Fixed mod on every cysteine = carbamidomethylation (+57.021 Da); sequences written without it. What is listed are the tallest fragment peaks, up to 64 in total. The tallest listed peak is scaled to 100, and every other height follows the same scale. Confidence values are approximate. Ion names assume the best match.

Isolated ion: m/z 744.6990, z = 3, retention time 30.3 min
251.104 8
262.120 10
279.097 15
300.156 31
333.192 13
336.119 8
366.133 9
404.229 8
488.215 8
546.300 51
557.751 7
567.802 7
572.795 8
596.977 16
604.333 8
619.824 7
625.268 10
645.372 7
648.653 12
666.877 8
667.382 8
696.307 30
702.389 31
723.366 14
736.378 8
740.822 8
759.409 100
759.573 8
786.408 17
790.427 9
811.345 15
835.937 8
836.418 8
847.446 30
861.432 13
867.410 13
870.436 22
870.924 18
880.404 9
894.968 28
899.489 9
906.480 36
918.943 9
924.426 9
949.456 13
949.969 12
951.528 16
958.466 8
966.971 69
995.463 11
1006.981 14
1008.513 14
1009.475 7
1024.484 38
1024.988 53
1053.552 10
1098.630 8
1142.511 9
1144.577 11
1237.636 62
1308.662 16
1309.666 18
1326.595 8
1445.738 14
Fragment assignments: y5 546.300, y6 645.372, y7 702.389, y8 759.409, y9 906.480, y10 1053.552, y12 1237.636, y13 1308.662, y14 1445.738, y14(2+) 723.366, y16(2+) 861.432, y18(2+) 966.971, y19(2+) 1024.484, b3 300.156, b8 924.426, b9 995.463, b12 1326.595, y18-NH3(2+) 958.466, int NF 262.120, int PNFE 488.215, int PNFEHA 696.307, y19(2+) iso1 1024.988, y13 iso1 1309.666
Best match: AIDPNFEHAPSFFGGVGNLSR
How sure: confident, 99%
Molecular formula: C101H146N28O30
Bond coverage: 12 of 20
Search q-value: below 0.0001
Protein match: Membrane protein insertase YidC (yidC, A0AAE6G7D8)
Species: Myxococcus xanthus
Measured neutral mass: 2231.075 Da
Order not fixed by the main ion series: A1-I2, P4-N5, F6-E7, P10-S11, G17-R21

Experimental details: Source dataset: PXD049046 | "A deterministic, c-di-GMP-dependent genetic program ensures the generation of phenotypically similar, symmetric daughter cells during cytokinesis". The sample was obtained from Myxococcus xanthus. enzyme=trypsin. These are HCD spectra acquired on Orbitrap Exploris 480.